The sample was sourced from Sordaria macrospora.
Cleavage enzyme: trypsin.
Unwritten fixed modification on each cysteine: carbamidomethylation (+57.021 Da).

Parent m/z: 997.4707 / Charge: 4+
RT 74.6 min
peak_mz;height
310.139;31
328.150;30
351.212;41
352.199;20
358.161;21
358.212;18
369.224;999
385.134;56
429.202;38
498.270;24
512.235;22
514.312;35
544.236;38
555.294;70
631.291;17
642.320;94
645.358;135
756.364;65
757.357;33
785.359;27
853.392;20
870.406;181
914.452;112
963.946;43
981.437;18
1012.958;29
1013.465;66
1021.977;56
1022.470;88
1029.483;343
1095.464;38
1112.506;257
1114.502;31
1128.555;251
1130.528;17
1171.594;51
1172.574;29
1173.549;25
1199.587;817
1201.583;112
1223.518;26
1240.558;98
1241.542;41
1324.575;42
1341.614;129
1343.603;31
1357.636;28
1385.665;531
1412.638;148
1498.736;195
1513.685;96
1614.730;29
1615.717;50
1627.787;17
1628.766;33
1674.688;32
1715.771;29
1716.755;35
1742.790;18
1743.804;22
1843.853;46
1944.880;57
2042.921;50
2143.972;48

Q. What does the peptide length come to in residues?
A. 36 residues.

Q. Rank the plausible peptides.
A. RPLFMPGDDVAWLEDTTPTETTTATQNQNNSGEPPR
Confidence: very high, 99%

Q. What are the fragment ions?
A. y3 = 369.224, y4 = 498.270, y5 = 555.294, y6 = 642.320, y7 = 756.364, y8 = 870.406, y10 = 1112.506, y11 = 1240.558, y12 = 1341.614, y13 = 1412.638, y14 = 1513.685, y14^2+ = 757.357, y15 = 1614.730, y16 = 1715.771, y19 = 2042.921, y19^2+ = 1021.977, y20 = 2143.972, b4 = 514.312, b5 = 645.358, b8 = 914.452, b9 = 1029.483, b10 = 1128.555, b11 = 1199.587, b12 = 1385.665, b13 = 1498.736, b14 = 1627.787, b15 = 1742.790, b16 = 1843.853, b17 = 1944.880, b31^2+ = 1716.755, y3-18 = 351.212, y3-17 = 352.199, y8-17 = 853.392, y9-17 = 981.437, y10-17 = 1095.464, y11-17 = 1223.518, y12-17 = 1324.575, y19-17^2+ = 1013.465, y21-17^2+ = 1114.502, b17-18^2+ = 963.946, b18-17^2+ = 1012.958, a11 = 1171.594, internal PTE-18 = 310.139, internal PTE = 328.150, internal LED = 358.161, internal PLF = 358.212, internal PGDD = 385.134, internal WLED = 544.236, internal PTETTT = 631.291, b15 iso1 = 1743.804

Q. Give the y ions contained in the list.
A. y3, y4, y5, y6, y7, y8, y10, y11, y12, y13, y14, y15, y16, y19 and y20.

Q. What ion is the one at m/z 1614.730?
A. That peak, m/z 1614.730, is y15: the last 15 residues (TTATQNQNNSGEPPR), charge 1+.

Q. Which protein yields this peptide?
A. tRNA-dihydrouridine(16/17) synthase [NAD(P)(+)] (SMACR_00151, A0A8S8ZJ44), residues 355 to 390.

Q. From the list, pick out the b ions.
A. b4, b5, b8, b9, b10, b11, b12, b13, b14, b15, b16, b17 and b31.